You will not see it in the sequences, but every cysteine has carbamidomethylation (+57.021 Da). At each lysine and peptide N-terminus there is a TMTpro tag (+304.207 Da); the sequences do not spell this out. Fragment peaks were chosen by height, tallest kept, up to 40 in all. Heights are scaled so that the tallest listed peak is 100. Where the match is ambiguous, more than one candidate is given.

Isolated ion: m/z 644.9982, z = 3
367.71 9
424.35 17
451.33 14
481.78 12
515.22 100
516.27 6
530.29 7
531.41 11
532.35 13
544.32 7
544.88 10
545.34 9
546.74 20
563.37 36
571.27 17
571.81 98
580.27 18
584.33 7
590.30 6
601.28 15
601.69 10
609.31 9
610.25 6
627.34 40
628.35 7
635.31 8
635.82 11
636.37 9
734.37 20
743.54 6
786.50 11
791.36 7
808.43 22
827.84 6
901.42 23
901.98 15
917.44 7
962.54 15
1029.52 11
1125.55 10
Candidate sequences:
* SGWVLDYPFNGNFL (0.90)
Molecular formula: C87[13C]7H130N18[15N]2O24 | Error: -0.8 ppm | Matched intensity: 27% | Backbone bonds with an ion: 7 of 13 | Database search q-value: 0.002 | Organism: Streptomyces formicae | Neutral mass: 1931.973 Da | Specificity: one end was not made by the enzyme
Annotated peaks:
* 367.71 = b4²⁺
* 424.35 = b5²⁺
* 481.78 = b6²⁺
* 563.37 = b7²⁺
* 635.31 = b3
* 734.37 = b4
* 791.36 = y7-NH3
* 808.43 = y7
* 827.84 = b12²⁺
* 901.42 = b13²⁺
* 962.54 = b6
* 1125.55 = b7

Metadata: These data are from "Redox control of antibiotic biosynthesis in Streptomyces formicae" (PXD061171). Sample origin: Streptomyces formicae. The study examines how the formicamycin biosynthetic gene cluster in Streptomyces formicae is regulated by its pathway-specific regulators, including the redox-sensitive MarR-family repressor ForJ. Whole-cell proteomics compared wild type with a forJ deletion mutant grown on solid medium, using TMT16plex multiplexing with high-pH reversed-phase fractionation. Sample conditions: material: whole-cell biomass; medium: SFM agar; time: 5 days growth. The digest was prepared with trypsin. Fragmentation by CID; spectra measured on Orbitrap Eclipse. Fragments were measured at unit resolution, so match them within 0.5 m/z.